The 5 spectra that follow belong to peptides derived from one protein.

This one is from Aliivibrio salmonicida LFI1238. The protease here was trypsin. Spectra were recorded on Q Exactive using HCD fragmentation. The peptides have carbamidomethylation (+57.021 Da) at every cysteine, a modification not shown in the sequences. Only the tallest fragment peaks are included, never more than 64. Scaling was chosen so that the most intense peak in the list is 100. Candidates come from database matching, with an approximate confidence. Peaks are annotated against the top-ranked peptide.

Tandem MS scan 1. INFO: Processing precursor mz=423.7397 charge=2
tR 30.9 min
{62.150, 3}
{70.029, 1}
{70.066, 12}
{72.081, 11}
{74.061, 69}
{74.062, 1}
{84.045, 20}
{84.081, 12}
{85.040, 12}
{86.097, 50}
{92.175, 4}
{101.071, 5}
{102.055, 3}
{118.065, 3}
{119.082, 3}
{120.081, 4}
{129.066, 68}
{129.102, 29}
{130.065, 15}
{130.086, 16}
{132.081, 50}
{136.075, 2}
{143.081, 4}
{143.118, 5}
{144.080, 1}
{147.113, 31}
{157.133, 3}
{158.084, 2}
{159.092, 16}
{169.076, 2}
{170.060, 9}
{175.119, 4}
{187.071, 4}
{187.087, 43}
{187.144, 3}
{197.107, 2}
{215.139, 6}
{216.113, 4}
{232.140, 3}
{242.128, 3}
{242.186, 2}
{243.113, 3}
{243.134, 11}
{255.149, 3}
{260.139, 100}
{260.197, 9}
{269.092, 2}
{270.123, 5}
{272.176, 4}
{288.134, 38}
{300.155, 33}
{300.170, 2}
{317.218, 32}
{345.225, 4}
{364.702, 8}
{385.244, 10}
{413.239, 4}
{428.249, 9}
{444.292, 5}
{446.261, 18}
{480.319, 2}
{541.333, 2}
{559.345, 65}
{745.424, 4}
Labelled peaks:
147.11: y1
260.20: y2
317.22: y3
446.26: y4
559.35: y5
745.42: y6
288.13: b2
129.10: y1-H2O
130.09: y1-NH3
242.19: y2-H2O
428.25: y4-H2O
541.33: y5-H2O
364.70: y6-NH3++
270.12: b2-H2O
74.06: a1
260.14: a2
187.07: EG internal
215.14: LE-CO internal
243.13: LE internal
272.18: WL-CO internal
300.16: LEG internal
300.17: WL internal
413.24: LEGL internal
84.05: immonium E-H2O
84.08: immonium K-NH3
86.10: immonium L/I
102.06: immonium E
159.09: immonium W
Sequence: TWLEGLK
How sure: high

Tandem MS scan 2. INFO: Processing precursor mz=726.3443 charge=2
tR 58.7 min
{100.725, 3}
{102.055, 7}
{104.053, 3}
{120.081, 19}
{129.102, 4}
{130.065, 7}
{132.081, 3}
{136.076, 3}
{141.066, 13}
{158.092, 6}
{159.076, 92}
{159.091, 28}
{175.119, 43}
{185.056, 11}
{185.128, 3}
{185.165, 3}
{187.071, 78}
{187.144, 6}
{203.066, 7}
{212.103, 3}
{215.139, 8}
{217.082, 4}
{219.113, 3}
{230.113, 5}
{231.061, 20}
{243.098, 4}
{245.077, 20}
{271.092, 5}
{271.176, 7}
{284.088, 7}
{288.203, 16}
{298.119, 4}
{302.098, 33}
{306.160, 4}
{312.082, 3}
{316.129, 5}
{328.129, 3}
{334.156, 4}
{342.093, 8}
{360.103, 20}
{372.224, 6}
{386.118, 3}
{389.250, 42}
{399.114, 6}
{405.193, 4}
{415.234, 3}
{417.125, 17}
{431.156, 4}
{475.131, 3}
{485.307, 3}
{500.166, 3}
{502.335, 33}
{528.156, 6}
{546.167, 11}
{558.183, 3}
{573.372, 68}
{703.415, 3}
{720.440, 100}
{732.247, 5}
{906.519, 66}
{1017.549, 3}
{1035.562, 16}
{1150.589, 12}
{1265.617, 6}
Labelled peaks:
175.12: y1
288.20: y2
389.25: y3
502.34: y4
573.37: y5
720.44: y6
906.52: y7
1035.56: y8
1150.59: y9
1265.62: y10
187.07: b2
302.10: b3
417.13: b4
546.17: b5
732.25: b6
158.09: y1-NH3
271.18: y2-NH3
372.22: y3-NH3
485.31: y4-NH3
703.42: y6-NH3
1017.55: y8-H2O
284.09: b3-H2O
399.11: b4-H2O
528.16: b5-H2O
159.08: a2
185.13: AL internal
187.14: LT-CO internal
203.07: DD-CO internal
215.14: LT internal
217.08: DE-CO internal
219.11: FA internal
231.06: DD internal
245.08: DE internal
298.12: EW-H2O internal
306.16: WF-CO internal
316.13: EW internal
334.16: WF internal
342.09: DDE-H2O internal
360.10: DDE internal
405.19: WFA internal
431.16: DEW internal
102.06: immonium E
120.08: immonium F
159.09: immonium W
Sequence: DADDEWFALTLR
How sure: high

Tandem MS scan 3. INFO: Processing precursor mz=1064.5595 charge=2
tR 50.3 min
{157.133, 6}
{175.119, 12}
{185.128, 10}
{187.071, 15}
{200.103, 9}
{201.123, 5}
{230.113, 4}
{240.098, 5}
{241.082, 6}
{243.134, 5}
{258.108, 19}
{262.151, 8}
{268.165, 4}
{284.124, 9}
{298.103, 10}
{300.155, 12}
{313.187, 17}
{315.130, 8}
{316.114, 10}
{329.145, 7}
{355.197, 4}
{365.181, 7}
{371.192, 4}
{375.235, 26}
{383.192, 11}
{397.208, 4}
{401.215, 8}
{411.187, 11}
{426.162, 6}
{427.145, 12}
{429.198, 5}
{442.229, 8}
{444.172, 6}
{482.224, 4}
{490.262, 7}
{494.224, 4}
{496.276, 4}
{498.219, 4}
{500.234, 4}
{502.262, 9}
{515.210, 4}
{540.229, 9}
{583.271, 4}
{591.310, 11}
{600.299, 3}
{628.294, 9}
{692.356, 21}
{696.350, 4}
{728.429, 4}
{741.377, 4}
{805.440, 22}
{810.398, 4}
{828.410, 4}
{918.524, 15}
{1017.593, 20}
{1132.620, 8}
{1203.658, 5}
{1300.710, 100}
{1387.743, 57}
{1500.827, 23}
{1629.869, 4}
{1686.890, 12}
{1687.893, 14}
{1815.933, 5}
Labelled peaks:
175.12: y1
262.15: y2
375.24: y3
490.26: y4
591.31: y5
692.36: y6
805.44: y7
918.52: y8
1017.59: y9
1132.62: y10
1203.66: y11
1300.71: y12
1387.74: y13
1500.83: y14
1629.87: y15
1686.89: y16
1815.93: y17
185.13: b2
313.19: b3
442.23: b4
628.29: b6
741.38: b7
828.41: b8
482.22: b5-NH3
810.40: b8-H2O
157.13: a2
600.30: a6
187.07: EG internal
200.10: AQ internal
201.12: LS internal
230.11: QE-CO internal
240.10: QE-H2O internal
243.13: EL internal
258.11: QE internal
284.12: PAD internal
298.10: EGE-H2O internal
300.16: GEL internal
315.13: QEG internal
316.11: EGE internal
329.15: AQE internal
383.19: PADV internal
429.20: EGEL internal
444.17: QEGE internal
496.28: PADVI internal
1687.89: y16 isotope
Sequence: LAQEGELSPADVILTTDISR
How sure: high

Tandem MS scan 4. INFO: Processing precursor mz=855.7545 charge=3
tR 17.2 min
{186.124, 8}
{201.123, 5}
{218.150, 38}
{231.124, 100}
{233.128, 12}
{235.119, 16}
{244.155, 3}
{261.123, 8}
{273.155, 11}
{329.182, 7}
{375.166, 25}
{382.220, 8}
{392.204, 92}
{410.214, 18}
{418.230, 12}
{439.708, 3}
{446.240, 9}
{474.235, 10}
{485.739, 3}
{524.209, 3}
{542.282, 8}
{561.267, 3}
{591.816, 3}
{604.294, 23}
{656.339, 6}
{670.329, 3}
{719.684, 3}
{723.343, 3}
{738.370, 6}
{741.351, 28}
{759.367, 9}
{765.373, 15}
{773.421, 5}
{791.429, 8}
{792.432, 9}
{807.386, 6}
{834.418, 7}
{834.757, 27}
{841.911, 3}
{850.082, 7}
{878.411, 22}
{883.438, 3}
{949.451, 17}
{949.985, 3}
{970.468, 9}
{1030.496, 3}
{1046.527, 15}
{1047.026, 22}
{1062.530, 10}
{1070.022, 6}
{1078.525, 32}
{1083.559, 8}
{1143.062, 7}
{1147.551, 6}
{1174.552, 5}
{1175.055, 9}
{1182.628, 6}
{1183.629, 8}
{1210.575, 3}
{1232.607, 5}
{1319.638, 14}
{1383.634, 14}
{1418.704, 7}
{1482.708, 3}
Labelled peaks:
218.15: y2
418.23: y4
604.29: y6
741.35: y7
878.41: y8
439.71: y8++
949.45: y9
1062.53: y10
1383.63: y13
1482.71: y14
841.91: y16++
1078.53: y20++
273.16: b3
410.21: b4
670.33: b6
883.44: b8
970.47: b9
485.74: b9++
1083.56: b10
542.28: b10++
1182.63: b11
591.82: b11++
1174.55: b22++
201.12: y2-NH3
329.18: y3-H2O
723.34: y7-H2O
1232.61: y12-CH4SO
1319.64: y13-CH4SO
1418.70: y14-CH4SO
1046.53: y20-CH4SO++
392.20: b4-H2O
382.22: a4
834.42: parent-CH4SO+++
850.08: parent-NH3+++
186.12: GK internal
233.13: PY-CO internal
235.12: HP internal
261.12: PY internal
375.17: PYN internal
474.24: PYNV internal
561.27: PYNVS internal
1047.03: y20-CH4SO++ isotope
1175.06: b22++ isotope
1183.63: b11 isotope
Sequence: SGKHPYNVSLVSSM[Oxidation]IAHHGEAEAK
How sure: high

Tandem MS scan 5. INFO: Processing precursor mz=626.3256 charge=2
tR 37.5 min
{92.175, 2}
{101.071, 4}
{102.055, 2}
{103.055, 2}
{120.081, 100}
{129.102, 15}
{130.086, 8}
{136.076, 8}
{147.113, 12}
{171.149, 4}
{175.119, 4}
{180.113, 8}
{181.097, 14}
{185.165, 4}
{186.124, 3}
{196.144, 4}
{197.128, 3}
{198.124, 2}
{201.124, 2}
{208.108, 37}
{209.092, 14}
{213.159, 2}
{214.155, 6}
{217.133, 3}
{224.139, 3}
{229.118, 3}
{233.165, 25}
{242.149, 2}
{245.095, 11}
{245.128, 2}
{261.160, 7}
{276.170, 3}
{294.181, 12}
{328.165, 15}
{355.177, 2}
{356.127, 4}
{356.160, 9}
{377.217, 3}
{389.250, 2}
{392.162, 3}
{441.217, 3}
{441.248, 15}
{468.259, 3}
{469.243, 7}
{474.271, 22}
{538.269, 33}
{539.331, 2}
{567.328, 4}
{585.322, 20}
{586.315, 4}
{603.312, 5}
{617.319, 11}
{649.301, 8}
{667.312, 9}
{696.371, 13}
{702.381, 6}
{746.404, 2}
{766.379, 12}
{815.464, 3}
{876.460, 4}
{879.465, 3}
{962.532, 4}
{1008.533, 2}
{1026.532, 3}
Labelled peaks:
147.11: y1
294.18: y2
441.22: y3
538.27: y4
667.31: y5
766.38: y6
879.47: y7
1026.53: y8
129.10: y1-H2O
130.09: y1-NH3
276.17: y2-H2O
377.22: y3-CH4SO
474.27: y4-CH4SO
603.31: y5-CH4SO
649.30: y5-H2O
702.38: y6-CH4SO
815.46: y7-CH4SO
962.53: y8-CH4SO
208.11: b2-H2O
209.09: b2-NH3
355.18: b3-H2O
356.16: b3-NH3
468.26: b4-H2O
469.24: b4-NH3
567.33: b5-H2O
696.37: b6-H2O
101.07: a1
198.12: a2
617.32: parent-H2O++
185.17: LV-CO internal
201.12: VE-CO internal
213.16: LV internal
217.13: PF-CO internal
229.12: VE internal
233.17: FL-CO internal
245.10: PM[Oxidation] internal
245.13: PF internal
261.16: FL internal
392.16: PM[Oxidation]F internal
102.06: immonium E
120.08: immonium F
Sequence: QPFLVEPM[Oxidation]FK
How sure: high

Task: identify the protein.
Iron(III) ABC transporter, periplasmic iron-compound-binding protein (fbpA, B6EL20).

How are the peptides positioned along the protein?
QPFLVEPMFK (32-41), LAQEGELSPADVILTTDISR (64-83), DADDEWFALTLR (111-122), SGKHPYNVSLVSSMIAHHGEAEAK (158-181), TWLEGLK (182-188).

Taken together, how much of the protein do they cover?
Covered: 73 of 337 residues = 22%.